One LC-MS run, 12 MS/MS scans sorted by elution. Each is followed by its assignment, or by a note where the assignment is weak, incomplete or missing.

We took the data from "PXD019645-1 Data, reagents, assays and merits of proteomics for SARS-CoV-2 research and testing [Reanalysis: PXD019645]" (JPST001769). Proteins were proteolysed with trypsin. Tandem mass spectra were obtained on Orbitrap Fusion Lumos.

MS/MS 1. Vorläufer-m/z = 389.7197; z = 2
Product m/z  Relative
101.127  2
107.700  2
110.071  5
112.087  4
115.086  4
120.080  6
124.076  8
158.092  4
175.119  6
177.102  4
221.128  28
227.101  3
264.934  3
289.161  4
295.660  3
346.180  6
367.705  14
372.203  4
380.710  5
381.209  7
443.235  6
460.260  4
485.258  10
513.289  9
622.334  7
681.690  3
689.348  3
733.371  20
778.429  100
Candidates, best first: unassigned

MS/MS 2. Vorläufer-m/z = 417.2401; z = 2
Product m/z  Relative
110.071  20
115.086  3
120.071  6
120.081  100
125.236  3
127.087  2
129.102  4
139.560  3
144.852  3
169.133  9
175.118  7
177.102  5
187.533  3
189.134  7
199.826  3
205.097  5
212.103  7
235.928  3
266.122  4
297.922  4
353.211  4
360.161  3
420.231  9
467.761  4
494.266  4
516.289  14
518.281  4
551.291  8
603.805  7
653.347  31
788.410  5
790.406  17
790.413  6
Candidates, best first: unknown

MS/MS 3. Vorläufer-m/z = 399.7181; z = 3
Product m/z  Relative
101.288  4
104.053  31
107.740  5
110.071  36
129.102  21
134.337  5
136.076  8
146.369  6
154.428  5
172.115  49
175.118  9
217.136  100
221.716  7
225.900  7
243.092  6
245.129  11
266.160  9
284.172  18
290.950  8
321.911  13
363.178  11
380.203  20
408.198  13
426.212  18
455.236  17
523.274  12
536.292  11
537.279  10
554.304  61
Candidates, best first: no confident match

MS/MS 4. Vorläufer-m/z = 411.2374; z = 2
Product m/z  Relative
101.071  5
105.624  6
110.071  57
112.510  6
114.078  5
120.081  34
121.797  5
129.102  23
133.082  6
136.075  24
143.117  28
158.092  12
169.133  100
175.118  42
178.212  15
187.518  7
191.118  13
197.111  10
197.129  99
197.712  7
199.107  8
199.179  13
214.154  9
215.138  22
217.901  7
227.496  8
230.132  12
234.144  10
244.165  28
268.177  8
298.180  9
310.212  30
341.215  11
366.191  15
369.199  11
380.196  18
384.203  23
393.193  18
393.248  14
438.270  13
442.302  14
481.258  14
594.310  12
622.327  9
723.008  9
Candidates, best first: unknown

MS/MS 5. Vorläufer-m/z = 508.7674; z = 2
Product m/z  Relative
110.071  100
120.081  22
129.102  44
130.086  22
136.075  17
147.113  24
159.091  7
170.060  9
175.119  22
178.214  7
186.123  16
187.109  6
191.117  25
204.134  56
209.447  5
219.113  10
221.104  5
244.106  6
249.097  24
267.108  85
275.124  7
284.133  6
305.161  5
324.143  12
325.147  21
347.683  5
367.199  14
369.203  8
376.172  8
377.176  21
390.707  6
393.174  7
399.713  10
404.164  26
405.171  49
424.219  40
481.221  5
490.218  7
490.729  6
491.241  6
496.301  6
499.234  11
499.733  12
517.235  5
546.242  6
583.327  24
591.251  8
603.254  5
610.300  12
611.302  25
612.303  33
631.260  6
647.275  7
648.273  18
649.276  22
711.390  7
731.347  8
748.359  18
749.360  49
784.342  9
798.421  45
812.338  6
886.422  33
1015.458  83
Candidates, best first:
- AFSQSAHLR: 0.75
Assignments:
110.071,Imm-H
120.081,Imm-F
175.119,y1
191.117,a2
219.113,b2
347.683,y6-NH3++
390.707,y7-H2O++
399.713,y7++
496.301,y4
583.327,y5
711.390,y6
798.421,y7

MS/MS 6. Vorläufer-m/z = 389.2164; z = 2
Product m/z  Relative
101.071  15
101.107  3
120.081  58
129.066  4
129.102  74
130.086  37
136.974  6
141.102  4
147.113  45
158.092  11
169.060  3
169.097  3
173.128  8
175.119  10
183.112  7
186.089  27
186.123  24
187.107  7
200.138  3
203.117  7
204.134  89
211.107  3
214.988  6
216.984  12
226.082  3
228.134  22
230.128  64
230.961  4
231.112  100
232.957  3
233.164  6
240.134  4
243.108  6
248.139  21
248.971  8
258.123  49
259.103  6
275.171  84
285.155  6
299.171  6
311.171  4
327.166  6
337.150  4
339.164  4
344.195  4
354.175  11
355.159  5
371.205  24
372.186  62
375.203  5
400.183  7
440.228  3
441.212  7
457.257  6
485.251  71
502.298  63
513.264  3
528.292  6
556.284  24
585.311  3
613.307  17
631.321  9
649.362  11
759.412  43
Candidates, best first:
- QFLNAGK: 0.80
Assignments:
101.071,a1
101.107,Imm-K
120.081,Imm-F
129.066,int. AG
129.102,y1-H2O
130.086,y1-NH3
147.113,y1
158.092,int. NA-CO
186.089,int. NA
186.123,y2-H2O
187.107,y2-NH3
200.138,int. LN-CO
204.134,y2
228.134,int. LN
243.108,int. NAG
248.139,a2
258.123,b2-H2O
275.171,y3
299.171,int. LNA
371.205,b3-H2O
375.203,int. FLN
485.251,b4-H2O
502.298,y5
556.284,b5-H2O
613.307,b6-H2O
631.321,b6
649.362,y6

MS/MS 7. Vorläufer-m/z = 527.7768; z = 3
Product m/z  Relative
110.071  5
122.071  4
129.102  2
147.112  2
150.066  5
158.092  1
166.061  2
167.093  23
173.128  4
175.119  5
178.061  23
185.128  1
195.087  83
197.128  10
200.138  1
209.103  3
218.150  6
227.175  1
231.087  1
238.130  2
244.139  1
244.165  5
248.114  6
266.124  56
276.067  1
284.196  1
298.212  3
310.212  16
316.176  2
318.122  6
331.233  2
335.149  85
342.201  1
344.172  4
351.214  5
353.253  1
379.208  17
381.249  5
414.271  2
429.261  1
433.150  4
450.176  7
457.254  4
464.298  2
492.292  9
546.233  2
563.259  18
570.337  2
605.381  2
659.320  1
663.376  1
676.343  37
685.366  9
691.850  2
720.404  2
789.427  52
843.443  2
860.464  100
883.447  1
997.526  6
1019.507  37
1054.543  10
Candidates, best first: unassigned

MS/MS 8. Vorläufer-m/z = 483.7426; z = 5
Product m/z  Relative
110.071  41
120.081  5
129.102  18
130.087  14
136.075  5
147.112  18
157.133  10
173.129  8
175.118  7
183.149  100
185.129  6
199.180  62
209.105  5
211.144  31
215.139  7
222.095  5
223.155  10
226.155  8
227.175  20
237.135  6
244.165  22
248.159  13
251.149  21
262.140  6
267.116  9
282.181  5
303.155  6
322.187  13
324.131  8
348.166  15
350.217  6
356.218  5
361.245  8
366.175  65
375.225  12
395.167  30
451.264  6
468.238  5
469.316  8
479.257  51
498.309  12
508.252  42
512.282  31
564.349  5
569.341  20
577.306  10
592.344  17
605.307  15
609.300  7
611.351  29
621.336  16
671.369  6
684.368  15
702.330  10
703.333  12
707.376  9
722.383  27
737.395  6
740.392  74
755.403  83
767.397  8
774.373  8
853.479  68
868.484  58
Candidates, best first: no reliable match

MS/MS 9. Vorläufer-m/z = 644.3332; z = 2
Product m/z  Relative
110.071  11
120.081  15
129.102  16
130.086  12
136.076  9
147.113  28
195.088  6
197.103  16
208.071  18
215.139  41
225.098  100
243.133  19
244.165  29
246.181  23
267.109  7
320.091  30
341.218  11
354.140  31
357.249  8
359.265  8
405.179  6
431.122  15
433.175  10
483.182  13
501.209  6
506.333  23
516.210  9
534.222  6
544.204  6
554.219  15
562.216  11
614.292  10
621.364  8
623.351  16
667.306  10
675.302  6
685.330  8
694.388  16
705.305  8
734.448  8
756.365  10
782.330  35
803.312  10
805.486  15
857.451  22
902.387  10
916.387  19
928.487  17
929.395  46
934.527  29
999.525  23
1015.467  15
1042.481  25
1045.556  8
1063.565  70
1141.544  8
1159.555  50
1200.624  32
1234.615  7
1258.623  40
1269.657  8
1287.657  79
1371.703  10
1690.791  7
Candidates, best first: unknown

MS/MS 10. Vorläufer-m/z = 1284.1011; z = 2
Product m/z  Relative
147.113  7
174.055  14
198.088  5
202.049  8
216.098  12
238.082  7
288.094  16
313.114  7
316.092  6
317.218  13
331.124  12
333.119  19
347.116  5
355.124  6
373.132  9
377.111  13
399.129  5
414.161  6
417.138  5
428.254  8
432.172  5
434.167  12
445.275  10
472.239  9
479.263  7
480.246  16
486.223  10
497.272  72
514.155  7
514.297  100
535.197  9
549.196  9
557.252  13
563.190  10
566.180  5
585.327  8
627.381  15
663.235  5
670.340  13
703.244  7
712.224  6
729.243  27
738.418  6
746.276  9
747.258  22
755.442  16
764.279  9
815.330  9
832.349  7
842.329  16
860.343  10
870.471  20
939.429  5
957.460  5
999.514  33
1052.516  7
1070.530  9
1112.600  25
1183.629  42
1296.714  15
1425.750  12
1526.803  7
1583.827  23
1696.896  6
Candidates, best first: unassigned

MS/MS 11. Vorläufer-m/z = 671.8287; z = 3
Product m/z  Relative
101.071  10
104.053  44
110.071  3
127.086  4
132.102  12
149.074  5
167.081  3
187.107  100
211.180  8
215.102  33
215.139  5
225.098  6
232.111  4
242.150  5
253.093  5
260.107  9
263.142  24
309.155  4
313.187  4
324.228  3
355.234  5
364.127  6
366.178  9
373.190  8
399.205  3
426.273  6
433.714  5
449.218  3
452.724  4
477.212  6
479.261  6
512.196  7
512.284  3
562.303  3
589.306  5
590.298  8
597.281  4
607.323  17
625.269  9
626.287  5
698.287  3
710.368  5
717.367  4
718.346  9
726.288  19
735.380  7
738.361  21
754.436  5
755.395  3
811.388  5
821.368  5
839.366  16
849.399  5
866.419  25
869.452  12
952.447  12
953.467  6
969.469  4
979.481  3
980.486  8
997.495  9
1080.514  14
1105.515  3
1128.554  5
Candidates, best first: unidentified

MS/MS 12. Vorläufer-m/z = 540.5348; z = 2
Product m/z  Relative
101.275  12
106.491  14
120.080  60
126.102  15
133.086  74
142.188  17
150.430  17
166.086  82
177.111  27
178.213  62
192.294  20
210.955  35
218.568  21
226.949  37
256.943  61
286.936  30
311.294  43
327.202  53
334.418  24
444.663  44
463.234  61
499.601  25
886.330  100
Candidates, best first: unassigned